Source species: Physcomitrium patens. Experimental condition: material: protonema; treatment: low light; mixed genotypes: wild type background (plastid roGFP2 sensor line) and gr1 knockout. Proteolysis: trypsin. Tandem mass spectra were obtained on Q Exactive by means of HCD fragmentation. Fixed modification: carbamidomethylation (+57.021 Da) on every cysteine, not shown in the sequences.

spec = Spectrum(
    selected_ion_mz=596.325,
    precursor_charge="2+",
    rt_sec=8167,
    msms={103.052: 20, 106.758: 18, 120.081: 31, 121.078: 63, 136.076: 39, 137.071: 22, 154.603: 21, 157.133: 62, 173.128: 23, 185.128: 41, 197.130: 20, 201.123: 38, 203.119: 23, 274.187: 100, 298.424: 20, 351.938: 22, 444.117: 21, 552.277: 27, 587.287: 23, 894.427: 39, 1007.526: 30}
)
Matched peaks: 136.08: Imm-Y; 157.13: a2; 185.13: b2; 274.19: y2; 552.28: y4; 894.43: y7
Best hit: IAIDNLYDVR - 90%
PTMs: none; Theoretical neutral mass: 1190.6295 Da; Intensity explained: 44%